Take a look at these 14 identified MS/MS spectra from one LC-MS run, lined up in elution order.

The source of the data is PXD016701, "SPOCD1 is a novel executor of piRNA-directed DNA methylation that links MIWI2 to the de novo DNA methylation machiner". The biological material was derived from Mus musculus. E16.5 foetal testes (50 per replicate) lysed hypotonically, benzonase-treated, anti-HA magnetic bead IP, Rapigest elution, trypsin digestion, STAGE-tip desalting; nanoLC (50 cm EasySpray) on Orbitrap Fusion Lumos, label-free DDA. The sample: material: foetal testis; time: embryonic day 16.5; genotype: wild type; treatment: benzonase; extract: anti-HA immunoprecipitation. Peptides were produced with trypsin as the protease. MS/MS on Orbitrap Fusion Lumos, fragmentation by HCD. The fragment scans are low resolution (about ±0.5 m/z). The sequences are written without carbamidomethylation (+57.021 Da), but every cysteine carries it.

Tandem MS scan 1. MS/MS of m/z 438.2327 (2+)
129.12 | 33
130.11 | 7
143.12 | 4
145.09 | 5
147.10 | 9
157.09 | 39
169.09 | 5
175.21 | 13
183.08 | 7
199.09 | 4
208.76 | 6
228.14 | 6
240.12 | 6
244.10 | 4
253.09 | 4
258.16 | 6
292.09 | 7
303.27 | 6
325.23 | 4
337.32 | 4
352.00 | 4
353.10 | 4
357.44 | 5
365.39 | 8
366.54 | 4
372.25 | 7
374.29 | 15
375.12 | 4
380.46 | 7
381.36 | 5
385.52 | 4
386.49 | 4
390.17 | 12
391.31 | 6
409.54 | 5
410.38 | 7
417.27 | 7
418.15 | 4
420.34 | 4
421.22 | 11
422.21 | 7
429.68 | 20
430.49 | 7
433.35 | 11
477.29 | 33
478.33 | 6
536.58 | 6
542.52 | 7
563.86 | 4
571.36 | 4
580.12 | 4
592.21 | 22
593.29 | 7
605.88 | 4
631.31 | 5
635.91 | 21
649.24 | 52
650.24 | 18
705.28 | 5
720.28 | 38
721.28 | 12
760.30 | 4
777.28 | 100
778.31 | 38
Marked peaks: {"129.12": "y1-H2O", "147.10": "y1", "240.12": "b2-H2O", "258.16": "b2", "365.39": "b6²⁺ or y6-H2O²⁺", "374.29": "y6²⁺", "390.17": "y3"}
Sequences that fit:
- KENNKDK (90%)
PTMs: none
Formula: C35H62N12O14
Bonds covered: 4 of 6
Residues whose order the peaks leave open: K5-D6

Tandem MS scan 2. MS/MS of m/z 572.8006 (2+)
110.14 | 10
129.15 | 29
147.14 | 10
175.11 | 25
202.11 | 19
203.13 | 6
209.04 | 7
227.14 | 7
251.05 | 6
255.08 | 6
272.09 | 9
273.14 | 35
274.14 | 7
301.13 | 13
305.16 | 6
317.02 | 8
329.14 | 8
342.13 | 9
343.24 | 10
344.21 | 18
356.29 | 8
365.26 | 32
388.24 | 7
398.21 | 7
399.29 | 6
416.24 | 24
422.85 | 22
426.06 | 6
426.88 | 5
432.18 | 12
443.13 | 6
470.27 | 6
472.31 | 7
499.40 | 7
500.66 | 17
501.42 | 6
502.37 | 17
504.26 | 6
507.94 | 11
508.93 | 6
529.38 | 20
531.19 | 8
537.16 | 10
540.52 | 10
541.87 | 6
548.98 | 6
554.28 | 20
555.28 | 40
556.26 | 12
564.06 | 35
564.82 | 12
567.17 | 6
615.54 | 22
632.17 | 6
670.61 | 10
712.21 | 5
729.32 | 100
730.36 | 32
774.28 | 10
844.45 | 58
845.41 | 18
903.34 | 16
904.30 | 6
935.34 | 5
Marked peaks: {"175.11": "y1", "202.11": "b3", "273.14": "a4", "301.13": "b4", "365.26": "y6²⁺", "388.24": "a5", "398.21": "b5-H2O", "416.24": "b5", "422.85": "y7²⁺", "432.18": "y3", "472.31": "y8²⁺", "529.38": "y10²⁺", "531.19": "y4", "564.06": "prec-H2O²⁺", "729.32": "y6", "730.36": "y6 isotope", "844.45": "y7", "845.41": "y7 isotope"}
Sequences that fit:
- SGGVDPTVKER (99%)
PTMs: none
Formula: C47H81N15O18
Bonds covered: 7 of 10
Taxon: Mus musculus
Residues whose order the peaks leave open: P6-T7, K9-E10

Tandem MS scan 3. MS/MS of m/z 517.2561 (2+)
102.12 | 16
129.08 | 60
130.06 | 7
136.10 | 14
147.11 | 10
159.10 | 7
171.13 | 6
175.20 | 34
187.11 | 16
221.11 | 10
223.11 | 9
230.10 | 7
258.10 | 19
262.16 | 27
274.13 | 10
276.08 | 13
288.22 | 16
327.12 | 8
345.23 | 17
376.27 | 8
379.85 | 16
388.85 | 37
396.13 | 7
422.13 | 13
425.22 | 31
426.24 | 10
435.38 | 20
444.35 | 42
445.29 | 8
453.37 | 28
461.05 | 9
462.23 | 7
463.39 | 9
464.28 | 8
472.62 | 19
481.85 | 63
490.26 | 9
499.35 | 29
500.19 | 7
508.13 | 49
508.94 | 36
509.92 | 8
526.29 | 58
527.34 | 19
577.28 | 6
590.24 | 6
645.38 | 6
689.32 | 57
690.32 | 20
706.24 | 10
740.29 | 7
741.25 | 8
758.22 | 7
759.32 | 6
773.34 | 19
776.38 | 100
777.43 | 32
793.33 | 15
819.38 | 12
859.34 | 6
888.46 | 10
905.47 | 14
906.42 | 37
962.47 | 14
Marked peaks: {"129.08": "b2", "136.10": "imm(Y)", "175.20": "y1", "230.10": "a3", "258.10": "b3", "288.22": "y2", "327.12": "b4-H2O", "345.23": "y5²⁺ or b4", "379.85": "y6-H2O²⁺", "388.85": "y6²⁺", "425.22": "y3", "426.24": "y3 isotope", "453.37": "y7²⁺", "481.85": "y8²⁺", "490.26": "b5-H2O", "526.29": "y4", "527.34": "y4 isotope", "689.32": "y5", "690.32": "y5 isotope", "776.38": "y6", "777.43": "y6 isotope", "859.34": "b8", "905.47": "y7", "962.47": "y8"}
Sequences that fit:
- AGESYTHIR (99%)
PTMs: none
Formula: C44H68N14O15
Bonds covered: 8 of 8
Taxon: Mus musculus
Residues whose order the peaks leave open: none

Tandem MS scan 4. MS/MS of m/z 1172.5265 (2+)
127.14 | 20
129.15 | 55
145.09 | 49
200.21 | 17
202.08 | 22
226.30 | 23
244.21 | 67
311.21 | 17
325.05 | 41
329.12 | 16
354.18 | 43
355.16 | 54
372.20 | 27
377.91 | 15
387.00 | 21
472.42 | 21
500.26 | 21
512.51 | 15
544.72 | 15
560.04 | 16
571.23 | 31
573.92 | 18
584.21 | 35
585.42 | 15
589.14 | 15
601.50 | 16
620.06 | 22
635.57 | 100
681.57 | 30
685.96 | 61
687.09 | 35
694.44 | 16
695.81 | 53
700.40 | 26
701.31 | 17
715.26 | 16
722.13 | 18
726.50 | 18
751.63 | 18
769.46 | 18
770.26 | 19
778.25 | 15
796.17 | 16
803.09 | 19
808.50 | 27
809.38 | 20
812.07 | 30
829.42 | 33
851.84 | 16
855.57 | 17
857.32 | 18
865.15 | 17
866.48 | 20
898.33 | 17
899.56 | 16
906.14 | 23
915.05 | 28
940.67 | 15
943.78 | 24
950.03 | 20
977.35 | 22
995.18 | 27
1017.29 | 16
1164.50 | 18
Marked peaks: {"129.15": "y1-H2O", "202.08": "b2", "244.21": "y2", "354.18": "y3-H2O", "355.16": "y3-NH3", "372.20": "y3", "500.26": "y4", "571.23": "y5", "589.14": "b6-H2O", "700.40": "y6", "722.13": "b7", "812.07": "y14²⁺", "829.42": "y7"}
Sequences that fit:
- NSASSCDQEHQSALEEAKQPK (90%)
PTMs: only the fixed ones
Formula: C93H150N30O39S
Bonds covered: 8 of 20
Taxon: Mus musculus
Residues whose order the peaks leave open: N1-S2, A3-D7, Q8-L14, P20-K21

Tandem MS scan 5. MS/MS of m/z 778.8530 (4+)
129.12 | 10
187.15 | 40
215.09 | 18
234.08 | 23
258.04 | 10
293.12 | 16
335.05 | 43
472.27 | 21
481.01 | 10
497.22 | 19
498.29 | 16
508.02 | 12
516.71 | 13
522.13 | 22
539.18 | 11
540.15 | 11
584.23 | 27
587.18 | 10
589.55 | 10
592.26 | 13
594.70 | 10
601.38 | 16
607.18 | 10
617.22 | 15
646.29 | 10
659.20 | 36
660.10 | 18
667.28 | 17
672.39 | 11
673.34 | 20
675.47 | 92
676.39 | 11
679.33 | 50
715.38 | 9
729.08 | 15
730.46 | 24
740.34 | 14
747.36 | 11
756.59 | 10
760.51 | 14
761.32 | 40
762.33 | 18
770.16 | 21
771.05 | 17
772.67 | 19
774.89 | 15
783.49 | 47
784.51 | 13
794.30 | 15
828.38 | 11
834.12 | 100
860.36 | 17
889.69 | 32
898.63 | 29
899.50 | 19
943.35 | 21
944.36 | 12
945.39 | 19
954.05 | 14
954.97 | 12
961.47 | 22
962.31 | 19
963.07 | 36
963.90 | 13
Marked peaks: {"129.12": "y1-H2O", "187.15": "a2", "215.09": "b2", "234.08": "y2", "472.27": "b4", "592.26": "y6", "601.38": "b5", "659.20": "b12²⁺", "675.47": "y13²⁺", "783.49": "y15²⁺", "794.30": "y8", "834.12": "y16²⁺", "860.36": "b8", "898.63": "y17²⁺", "943.35": "b9-H2O", "944.36": "b9-H2O isotope", "961.47": "b9", "963.07": "y18²⁺"}
Sequences that fit:
- TIEKESGDTVQEETSEPNSEKSDVSGDSK (90%)
PTMs: none
Formula: C124H202N34O59
Bonds covered: 13 of 28
Taxon: Mus musculus
Residues whose order the peaks leave open: T1-I2, E3-K4, S6-D8, V10-Q11, S15-E16, P17-K21, S22-D23, V24-D27, S28-K29

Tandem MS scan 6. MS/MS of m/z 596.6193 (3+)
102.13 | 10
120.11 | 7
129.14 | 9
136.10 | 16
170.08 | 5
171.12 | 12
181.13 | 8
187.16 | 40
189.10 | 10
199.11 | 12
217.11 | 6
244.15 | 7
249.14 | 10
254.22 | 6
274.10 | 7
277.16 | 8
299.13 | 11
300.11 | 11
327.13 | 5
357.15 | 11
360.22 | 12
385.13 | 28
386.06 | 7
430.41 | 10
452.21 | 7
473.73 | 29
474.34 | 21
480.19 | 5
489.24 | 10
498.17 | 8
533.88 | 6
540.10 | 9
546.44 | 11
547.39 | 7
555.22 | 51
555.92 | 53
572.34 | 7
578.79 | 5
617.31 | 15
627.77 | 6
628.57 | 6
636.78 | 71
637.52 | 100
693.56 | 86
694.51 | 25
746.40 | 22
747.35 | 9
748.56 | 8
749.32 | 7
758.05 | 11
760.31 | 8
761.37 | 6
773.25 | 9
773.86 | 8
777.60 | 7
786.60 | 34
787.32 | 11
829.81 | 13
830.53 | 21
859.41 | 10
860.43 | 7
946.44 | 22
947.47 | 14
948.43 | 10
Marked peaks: {"102.13": "a1", "136.10": "imm(Y)", "189.10": "a2", "199.11": "b2-H2O", "217.11": "b2", "274.10": "b3", "360.22": "y3", "385.13": "b4-H2O", "386.06": "b4-H2O isotope", "430.41": "y7²⁺", "473.73": "y8²⁺", "489.24": "y4", "498.17": "b5-H2O", "546.44": "y9-H2O²⁺", "555.22": "y9²⁺", "617.31": "y5", "627.77": "y10-H2O²⁺", "636.78": "y10²⁺", "693.56": "y11²⁺", "746.40": "y6", "747.35": "y6 isotope", "758.05": "y12²⁺", "786.60": "y13²⁺", "829.81": "y14²⁺", "859.41": "y7", "860.43": "y7 isotope", "946.44": "y8", "947.47": "y8 isotope"}
Sequences that fit:
- ESGELYYSIEKEGQR (99%)
PTMs: none
Formula: C77H118N20O29
Bonds covered: 12 of 14
Residues whose order the peaks leave open: G13-R15

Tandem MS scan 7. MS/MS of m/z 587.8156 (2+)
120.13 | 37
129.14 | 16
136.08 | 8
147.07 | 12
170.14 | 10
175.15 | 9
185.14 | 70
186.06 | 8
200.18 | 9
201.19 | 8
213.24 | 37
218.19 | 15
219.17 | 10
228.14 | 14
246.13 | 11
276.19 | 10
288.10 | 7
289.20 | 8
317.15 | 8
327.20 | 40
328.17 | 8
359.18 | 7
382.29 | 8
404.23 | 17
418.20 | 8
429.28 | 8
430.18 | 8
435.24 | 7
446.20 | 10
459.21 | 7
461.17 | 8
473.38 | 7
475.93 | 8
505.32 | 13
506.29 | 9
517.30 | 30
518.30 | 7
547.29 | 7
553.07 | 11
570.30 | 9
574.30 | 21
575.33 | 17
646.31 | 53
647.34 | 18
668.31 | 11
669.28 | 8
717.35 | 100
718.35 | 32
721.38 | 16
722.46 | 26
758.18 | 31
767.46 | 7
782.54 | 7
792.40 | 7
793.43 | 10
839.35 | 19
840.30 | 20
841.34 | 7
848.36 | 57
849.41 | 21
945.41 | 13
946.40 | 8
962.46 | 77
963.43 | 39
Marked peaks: {"175.15": "y1", "185.14": "a2", "213.24": "b2", "276.19": "y2", "327.20": "b3", "359.18": "y6²⁺", "404.23": "y3", "430.18": "a4", "517.30": "y4", "518.30": "y4 isotope", "646.31": "y5", "647.34": "y5 isotope", "717.35": "y6", "718.35": "y6 isotope", "848.36": "y7", "849.41": "y7 isotope", "945.41": "y8-NH3", "946.40": "y8-NH3 isotope", "962.46": "y8", "963.43": "y8 isotope"}
Sequences that fit:
- VLNMAEIQTR (99%)
PTMs: none
Formula: C49H87N15O16S
Bonds covered: 8 of 9
Taxon: Mus musculus
Residues whose order the peaks leave open: V1-L2

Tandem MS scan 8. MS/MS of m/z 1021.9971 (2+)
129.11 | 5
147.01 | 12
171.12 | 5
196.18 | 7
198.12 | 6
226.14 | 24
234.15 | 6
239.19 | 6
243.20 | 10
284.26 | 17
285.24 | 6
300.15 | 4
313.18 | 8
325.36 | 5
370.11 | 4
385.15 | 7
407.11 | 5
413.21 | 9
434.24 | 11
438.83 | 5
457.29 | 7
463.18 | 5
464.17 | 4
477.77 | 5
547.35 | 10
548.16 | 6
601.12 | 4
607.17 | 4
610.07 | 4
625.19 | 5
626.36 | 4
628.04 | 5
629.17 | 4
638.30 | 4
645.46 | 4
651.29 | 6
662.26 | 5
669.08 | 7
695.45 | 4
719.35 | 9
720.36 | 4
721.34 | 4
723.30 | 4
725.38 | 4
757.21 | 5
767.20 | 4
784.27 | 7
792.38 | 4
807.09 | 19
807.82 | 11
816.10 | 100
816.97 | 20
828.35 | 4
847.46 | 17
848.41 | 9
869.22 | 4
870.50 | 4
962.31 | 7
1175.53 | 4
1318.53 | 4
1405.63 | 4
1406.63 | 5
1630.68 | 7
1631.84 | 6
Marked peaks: {"129.11": "y1-H2O", "147.01": "y1", "171.12": "b2", "234.15": "y2", "284.26": "b3", "385.15": "a4", "413.21": "b4", "434.24": "y4", "547.35": "y5", "638.30": "b6", "662.26": "y6", "719.35": "y7", "720.36": "y7 isotope", "725.38": "b7", "807.09": "y17-H2O²⁺", "816.10": "y17²⁺", "847.46": "y9", "848.41": "y9 isotope", "962.31": "y10", "1318.53": "y14", "1405.63": "y15", "1630.68": "y17", "1631.84": "y17 isotope"}
Sequences that fit:
- LGLEPQSGSPDDGAGDLSLSK (99%)
PTMs: none
Formula: C85H139N23O35
Bonds covered: 13 of 20
Taxon: Mus musculus
Residues whose order the peaks leave open: L1-G2, P5-Q6, G8-D11, G13-A14, S18-L19

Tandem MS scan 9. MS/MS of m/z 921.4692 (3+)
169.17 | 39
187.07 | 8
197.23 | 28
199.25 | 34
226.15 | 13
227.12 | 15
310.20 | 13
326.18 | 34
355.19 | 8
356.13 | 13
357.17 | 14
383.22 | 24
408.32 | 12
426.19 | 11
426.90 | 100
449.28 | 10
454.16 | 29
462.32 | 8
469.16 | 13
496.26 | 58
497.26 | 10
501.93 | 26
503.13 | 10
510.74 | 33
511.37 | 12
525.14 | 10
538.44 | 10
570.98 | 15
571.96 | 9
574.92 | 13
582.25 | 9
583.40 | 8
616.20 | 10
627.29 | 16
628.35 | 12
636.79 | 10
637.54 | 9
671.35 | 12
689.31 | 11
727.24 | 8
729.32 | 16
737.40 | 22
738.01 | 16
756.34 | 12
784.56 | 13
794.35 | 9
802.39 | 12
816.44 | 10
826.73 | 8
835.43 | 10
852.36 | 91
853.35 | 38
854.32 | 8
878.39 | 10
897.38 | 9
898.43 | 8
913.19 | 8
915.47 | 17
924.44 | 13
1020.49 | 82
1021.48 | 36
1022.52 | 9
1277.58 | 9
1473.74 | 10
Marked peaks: {"199.25": "a2", "227.12": "b2", "426.90": "y7²⁺", "462.32": "y8²⁺", "469.16": "b5", "496.26": "y4", "497.26": "y4 isotope", "510.74": "y9²⁺", "574.92": "y11²⁺", "582.25": "b6", "627.29": "y5", "689.31": "y13²⁺", "729.32": "b7", "737.40": "y14²⁺ or y6-H2O", "794.35": "y15²⁺", "816.44": "b8", "826.73": "y24³⁺", "835.43": "y7-NH3", "852.36": "y7", "853.35": "y7 isotope", "897.38": "b9-H2O", "915.47": "b9", "924.44": "y18²⁺", "1020.49": "y9", "1021.48": "y9 isotope", "1277.58": "y12", "1473.74": "y14"}
Sequences that fit:
- ILGGQLM(ox)SVSSSLPVEGAPAPQMPHSR (99%)
PTMs: oxidation on M7
Formula: C118H196N34O38S2
Bonds covered: 17 of 26
Taxon: Mus musculus
Residues whose order the peaks leave open: G4-Q5, G17-A18, P21-Q22, P24-R27

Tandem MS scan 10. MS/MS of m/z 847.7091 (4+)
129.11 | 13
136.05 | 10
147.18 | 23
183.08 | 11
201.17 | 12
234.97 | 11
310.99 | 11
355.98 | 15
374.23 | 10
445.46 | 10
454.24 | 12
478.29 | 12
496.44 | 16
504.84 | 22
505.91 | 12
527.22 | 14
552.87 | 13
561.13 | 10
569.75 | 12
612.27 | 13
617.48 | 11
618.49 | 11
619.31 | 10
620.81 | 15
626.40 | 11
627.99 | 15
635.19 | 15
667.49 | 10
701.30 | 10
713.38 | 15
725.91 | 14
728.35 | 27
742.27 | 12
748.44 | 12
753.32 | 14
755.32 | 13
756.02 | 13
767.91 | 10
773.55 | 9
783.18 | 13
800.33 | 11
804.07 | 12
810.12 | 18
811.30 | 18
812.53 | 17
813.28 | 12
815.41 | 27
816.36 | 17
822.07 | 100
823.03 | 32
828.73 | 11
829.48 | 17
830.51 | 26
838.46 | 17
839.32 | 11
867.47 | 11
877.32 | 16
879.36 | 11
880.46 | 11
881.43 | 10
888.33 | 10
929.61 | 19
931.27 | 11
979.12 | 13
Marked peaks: {"136.05": "imm(Y)", "147.18": "y1", "374.23": "y3", "445.46": "y4", "504.84": "b9²⁺", "728.35": "y7", "773.55": "y16²⁺", "815.41": "y8", "816.36": "y8 isotope", "822.07": "y17²⁺", "880.46": "b8", "929.61": "y19²⁺", "979.12": "y20²⁺"}
Sequences that fit:
- IGPIKNEQQLFYVSQPGSSVVTSLSPGEAVKK (90%)
PTMs: none
Formula: C152H247N39O48
Bonds covered: 11 of 31
Taxon: Mus musculus
Residues whose order the peaks leave open: I1-Q8, L10-Y12, S14-Q15, G17-L24, P26-E28, V30-K31

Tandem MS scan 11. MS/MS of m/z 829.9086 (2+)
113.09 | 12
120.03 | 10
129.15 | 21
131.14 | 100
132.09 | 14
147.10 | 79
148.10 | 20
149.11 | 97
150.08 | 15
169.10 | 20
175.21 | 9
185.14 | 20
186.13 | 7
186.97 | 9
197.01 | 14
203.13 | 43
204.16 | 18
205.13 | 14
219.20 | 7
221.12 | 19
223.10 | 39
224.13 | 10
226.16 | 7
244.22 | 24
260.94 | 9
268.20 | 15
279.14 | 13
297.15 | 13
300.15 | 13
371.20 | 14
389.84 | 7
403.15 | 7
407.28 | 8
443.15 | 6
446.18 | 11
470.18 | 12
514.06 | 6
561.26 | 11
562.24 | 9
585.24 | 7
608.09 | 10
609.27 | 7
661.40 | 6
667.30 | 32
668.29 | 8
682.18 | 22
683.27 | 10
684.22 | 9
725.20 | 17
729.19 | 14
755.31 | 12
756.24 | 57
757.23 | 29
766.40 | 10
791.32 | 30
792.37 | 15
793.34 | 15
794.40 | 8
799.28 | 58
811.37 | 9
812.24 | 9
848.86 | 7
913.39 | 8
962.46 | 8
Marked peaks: {"129.15": "y1-H2O", "147.10": "y1", "175.21": "a2", "185.14": "b2-H2O", "203.13": "b2", "226.16": "y2-H2O", "244.22": "y2", "300.15": "b3", "371.20": "a4", "407.28": "y3", "470.18": "b5", "514.06": "y8²⁺", "667.30": "y5", "668.29": "y5 isotope", "729.19": "y12²⁺", "766.40": "y6", "913.39": "y7"}
Sequences that fit:
- SDPVAYLM(ox)VPYYPK (99%)
PTMs: oxidation on M8
Formula: C79H115N15O22S
Bonds covered: 10 of 13
Taxon: Mus musculus
Residues whose order the peaks leave open: S1-D2, V4-A5, P10-Y11

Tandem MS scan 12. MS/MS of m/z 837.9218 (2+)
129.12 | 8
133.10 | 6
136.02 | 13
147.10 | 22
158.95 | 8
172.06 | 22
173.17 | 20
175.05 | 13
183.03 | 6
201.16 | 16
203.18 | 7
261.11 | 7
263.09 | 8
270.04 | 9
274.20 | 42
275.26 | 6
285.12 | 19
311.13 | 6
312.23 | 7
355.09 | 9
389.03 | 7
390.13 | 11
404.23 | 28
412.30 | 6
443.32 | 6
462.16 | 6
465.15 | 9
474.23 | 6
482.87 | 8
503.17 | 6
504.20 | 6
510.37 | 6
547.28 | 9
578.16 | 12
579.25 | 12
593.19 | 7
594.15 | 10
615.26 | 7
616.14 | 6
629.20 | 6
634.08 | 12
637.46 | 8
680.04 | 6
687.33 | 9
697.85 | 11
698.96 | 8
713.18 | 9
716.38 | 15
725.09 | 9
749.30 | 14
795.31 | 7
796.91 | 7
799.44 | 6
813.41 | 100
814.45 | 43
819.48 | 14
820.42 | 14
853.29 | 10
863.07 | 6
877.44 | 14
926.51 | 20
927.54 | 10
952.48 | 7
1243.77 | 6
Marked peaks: {"172.06": "b2", "175.05": "y1", "274.20": "y2", "285.12": "b3", "389.03": "y3", "404.23": "a4", "547.28": "b5", "615.26": "y5", "634.08": "b6", "716.38": "y6", "749.30": "b7", "813.41": "y7", "814.45": "y7 isotope", "926.51": "y8", "927.54": "y8 isotope"}
Sequences that fit:
- NGIM(ox)DSDIPTLLDVR (99%)
PTMs: oxidation on M4
Formula: C70H119N19O26S
Bonds covered: 11 of 14
Taxon: Mus musculus
Residues whose order the peaks leave open: N1-G2, M4-D5

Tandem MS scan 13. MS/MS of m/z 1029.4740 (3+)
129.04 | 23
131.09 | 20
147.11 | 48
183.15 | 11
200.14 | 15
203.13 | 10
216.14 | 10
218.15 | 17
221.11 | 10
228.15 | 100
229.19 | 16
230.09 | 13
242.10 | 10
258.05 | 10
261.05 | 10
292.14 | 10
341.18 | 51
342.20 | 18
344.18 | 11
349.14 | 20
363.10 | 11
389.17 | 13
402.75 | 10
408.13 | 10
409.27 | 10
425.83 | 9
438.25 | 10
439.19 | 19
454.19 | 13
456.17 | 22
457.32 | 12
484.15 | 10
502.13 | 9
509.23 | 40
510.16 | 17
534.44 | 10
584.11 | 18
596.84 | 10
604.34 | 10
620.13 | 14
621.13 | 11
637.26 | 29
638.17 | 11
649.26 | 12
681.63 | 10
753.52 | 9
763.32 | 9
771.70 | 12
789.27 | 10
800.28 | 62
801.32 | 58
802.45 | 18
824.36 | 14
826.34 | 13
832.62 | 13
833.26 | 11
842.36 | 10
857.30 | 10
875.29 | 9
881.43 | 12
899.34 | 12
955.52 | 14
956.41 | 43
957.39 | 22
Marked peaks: {"129.04": "y1-H2O", "147.11": "y1", "200.14": "a2 or y2-H2O", "218.15": "y2", "228.15": "b2", "341.18": "b3", "349.14": "y3", "454.19": "b4", "509.23": "y4", "510.16": "y4 isotope", "637.26": "y5", "638.17": "y5 isotope", "800.28": "y6", "824.36": "b8-H2O", "842.36": "b8", "881.43": "y7-H2O", "899.34": "y7", "955.52": "b9", "956.41": "y8", "957.39": "y8 isotope"}
Sequences that fit:
- LNLLDDGTLM(ox)IQNTQEADEGVYQCMAK (99%)
PTMs: oxidation on M10
Formula: C128H208N34O48S3
Bonds covered: 13 of 26
Taxon: Mus musculus
Residues whose order the peaks leave open: L1-N2, D5-T8, M10-E19

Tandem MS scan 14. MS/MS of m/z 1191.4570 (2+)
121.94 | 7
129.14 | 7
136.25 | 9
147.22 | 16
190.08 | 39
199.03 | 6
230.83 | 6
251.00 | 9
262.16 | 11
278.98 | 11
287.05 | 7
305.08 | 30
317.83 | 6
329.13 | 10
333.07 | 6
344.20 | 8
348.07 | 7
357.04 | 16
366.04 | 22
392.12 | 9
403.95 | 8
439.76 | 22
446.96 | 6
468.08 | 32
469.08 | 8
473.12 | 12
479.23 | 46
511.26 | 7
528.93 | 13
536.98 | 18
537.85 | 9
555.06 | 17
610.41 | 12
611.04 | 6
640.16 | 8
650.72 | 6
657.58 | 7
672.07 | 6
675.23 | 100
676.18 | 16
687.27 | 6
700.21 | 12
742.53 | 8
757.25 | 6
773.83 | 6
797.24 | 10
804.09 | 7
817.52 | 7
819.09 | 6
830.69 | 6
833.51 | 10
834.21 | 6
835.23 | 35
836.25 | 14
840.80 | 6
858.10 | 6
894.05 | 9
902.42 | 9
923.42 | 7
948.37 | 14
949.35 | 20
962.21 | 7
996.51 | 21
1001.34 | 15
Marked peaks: {"129.14": "y1-H2O", "136.25": "imm(Y)", "147.22": "y1", "190.08": "b1", "262.16": "y2", "287.05": "b2-H2O", "305.08": "b2", "468.08": "b3", "469.08": "b3 isotope", "479.23": "y4", "536.98": "b4-H2O", "555.06": "b4", "675.23": "y6", "676.18": "y6 isotope", "700.21": "b5-H2O", "835.23": "y7", "836.25": "y7 isotope", "948.37": "y8", "962.21": "b7"}
Sequences that fit:
- (ac)-M(ox)DYSYDEDLDELCPVCGDK (99%)
PTMs: acetylation on the N-terminus and oxidation on M1
Formula: C98H144N22O41S3
Bonds covered: 11 of 18
Residues whose order the peaks leave open: Y5-E7, D8-E11, P14-V15, C16-G17